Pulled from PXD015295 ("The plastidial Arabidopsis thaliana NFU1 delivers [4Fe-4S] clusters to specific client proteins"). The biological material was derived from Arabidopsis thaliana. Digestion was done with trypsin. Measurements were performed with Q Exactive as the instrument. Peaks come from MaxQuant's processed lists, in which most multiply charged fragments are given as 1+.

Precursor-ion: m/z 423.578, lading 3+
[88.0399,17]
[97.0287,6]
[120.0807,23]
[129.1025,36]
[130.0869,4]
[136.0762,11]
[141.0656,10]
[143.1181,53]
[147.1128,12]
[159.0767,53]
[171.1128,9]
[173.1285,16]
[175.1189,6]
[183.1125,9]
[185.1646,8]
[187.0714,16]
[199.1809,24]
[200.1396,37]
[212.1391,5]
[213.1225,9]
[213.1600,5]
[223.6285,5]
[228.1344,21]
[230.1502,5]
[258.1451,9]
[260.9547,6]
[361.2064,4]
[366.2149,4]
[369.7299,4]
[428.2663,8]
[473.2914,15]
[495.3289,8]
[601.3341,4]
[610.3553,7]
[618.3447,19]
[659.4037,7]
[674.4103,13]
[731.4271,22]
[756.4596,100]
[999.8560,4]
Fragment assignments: y1 147.11; y3 361.21; y6 659.40; y7 756.46; y8^2 428.27; b2 187.07; y1-H2O 129.10; y1-NH3 130.09; y7-H2O^2 369.73; a1 88.04; a2 159.08; internal PGIKV 495.33; internal PGIKVD 610.36
Proposed peptide: DANIVPGIKVDK
Probability correct: 99%
Elemental formula: C56H97N15O18
Calculated monoisotopic mass: 1267.7136 Da
Matched intensity: 44%
Bond coverage: 6 of 11
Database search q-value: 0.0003
Measured neutral mass: 1267.712 Da
Stretches of unproven order: D1-A2, N3-I4, G7-K9, V10-D11